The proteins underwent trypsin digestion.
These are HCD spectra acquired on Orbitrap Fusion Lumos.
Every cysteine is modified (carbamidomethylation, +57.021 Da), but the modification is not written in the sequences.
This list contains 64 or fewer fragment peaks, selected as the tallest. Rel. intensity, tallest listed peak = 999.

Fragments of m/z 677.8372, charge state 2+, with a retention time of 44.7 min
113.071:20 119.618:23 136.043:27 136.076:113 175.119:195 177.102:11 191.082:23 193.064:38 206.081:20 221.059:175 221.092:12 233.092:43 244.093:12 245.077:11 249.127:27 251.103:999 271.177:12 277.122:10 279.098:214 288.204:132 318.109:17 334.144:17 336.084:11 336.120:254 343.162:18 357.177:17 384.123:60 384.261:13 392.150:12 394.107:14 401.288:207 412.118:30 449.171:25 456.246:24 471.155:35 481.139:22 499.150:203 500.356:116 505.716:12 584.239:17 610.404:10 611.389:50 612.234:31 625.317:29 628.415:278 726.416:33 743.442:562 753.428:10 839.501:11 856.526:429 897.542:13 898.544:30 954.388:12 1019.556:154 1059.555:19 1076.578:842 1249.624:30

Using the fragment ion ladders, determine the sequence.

Precursor m/z = 677.8372, charge = 2+, neutral mass = 1353.660 Da.

y series, read from the C-terminus, beginning at water plus a proton (19.018):
y1 175.119: +156.101 = R
y2 288.204: +113.085 = L/I
y3 401.288: +113.084 = L/I
y4 500.356: +99.068 = V
y5 628.415: +128.059 = Q
y6 743.442: +115.027 = D
y7 856.526: +113.084 = L/I
y8 1019.556: +163.030 = M(+31.99)
y9 1076.578: +57.022 = G
Subtract the last y ion from the whole peptide (MH+): 278.09 = a gap that could be D + Y, or F + M, or M + M(+15.99)

b series from the N-terminal end, starting value H+ (1.007):
b2 279.098: +278.091 = a gap that could be D + Y, or F + M, or M + M(+15.99)
b3 336.120: +57.022 = G
b4 499.150: +163.030 = M(+31.99)
b5 612.234: +113.084 = L/I
b? 954.388: +342.154 = a gap (residues unknown)
Spacing between the final b ion and MH+ minus water: 382.27 = a gap (residues unknown)

From these steps alone: {278.091}GM[Dioxidation]LDQVLLR. Any L could be I.

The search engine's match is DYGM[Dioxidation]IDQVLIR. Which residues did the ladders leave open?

Gap 278.091 -> DY (278.090)
The whole peptide comes to 1353.660 Da, against 1353.660 measured.

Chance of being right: 0.90
Fragment ions: 136.08 (immonium Y), 175.12 (y1), 193.06 (internal GM[Dioxidation]-28), 221.06 (internal GM[Dioxidation]), 221.09 (internal YG), 244.09 (internal DQ), 249.13 (internal M[Dioxidation]I-28), 251.10 (a2), 271.18 (y2-17), 277.12 (internal M[Dioxidation]I), 279.10 (b2), 288.20 (y2), 318.11 (b3-18), 334.14 (internal GM[Dioxidation]I), 336.12 (b3), 343.16 (internal DQV), 357.18 (internal IDQ), 384.12 (internal YGM[Dioxidation]), 384.26 (y3-17), 392.15 (internal M[Dioxidation]ID), 401.29 (y3), 449.17 (internal GM[Dioxidation]ID), 456.25 (internal IDQV), 471.16 (a4), 481.14 (b4-18), 499.15 (b4), 500.36 (y4), 584.24 (a5), 611.39 (y5-17), 612.23 (b5), 628.42 (y5), 726.42 (y6-17), 743.44 (y6), 839.50 (y7-17), 856.53 (y7), 954.39 (b8), 1019.56 (y8), 1059.56 (y9-17), 1076.58 (y9)